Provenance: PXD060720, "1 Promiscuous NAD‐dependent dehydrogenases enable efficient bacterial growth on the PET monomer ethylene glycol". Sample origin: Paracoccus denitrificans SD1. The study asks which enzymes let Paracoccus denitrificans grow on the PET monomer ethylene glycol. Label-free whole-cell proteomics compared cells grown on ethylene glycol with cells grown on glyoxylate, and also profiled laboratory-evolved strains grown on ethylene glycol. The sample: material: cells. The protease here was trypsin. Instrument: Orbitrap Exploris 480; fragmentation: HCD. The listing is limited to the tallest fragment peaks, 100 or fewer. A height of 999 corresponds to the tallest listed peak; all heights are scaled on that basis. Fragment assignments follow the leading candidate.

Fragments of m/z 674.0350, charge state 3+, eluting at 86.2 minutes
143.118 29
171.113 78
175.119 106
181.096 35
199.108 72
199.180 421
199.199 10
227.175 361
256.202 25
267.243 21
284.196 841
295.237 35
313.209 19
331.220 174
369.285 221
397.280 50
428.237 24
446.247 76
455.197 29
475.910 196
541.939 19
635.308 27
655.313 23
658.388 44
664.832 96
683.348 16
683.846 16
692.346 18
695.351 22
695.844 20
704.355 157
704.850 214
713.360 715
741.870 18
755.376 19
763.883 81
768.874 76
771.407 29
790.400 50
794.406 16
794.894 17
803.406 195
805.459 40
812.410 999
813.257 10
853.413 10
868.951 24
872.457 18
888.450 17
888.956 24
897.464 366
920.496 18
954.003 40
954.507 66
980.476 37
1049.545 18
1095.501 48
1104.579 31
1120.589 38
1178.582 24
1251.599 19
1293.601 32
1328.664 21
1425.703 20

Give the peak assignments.
| m/z | ion |
|---|---|
| 175.12 | y1 +R |
| 331.22 | y2 +R |
| 446.25 | y3 +D |
| 771.41 | y6 +PLD |
| 872.46 | y7 +T |
| 1328.66 | y11 |
| 664.83 | y11²⁺ |
| 1425.70 | y12 +P |
| 713.36 | y12²⁺ |
| 763.88 | y13²⁺ +T |
| 812.41 | y14²⁺ +P |
| 868.95 | y15²⁺ +L |
| 897.46 | y16²⁺ +G |
| 954.00 | y17²⁺ +L |
| 227.18 | b2 +IL |
| 284.20 | b3 +G |
| 397.28 | b4 +L |
| 313.21 | y2-H2O |
| 428.24 | y3-H2O |
| 954.51 | y8-NH3 |
| 704.36 | y12-H2O²⁺ |
| 704.85 | y12-NH3²⁺ |
| 755.38 | y13-NH3²⁺ |
| 803.41 | y14-H2O²⁺ |
| 888.45 | y16-H2O²⁺ |
| 888.96 | y16-NH3²⁺ |
| 199.18 | a2 |
| 256.20 | a3 |
| 369.29 | a4 |
| 143.12 | int LG-CO |
| 171.11 | int LG |
| 181.10 | int PT-H2O |
| 199.11 | int PT |
| 455.20 | int PPME |
| 655.31 | int PPMEVT |

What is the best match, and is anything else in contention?
1) ILGLPTPPMEVTPLDDRR (99%)

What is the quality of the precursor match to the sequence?
Theoretical m/z = 674.0347, thus error = +0.4 ppm.

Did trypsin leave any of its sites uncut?
1 in total, after R17.

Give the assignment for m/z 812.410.
m/z 812.410 is due to y14²⁺, that is, the last 14 residues (PTPPMEVTPLDDRR), charge 2+.

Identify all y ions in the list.
y1, y2, y3, y6, y7, y11, y12, y13, y14, y15, y16 and y17.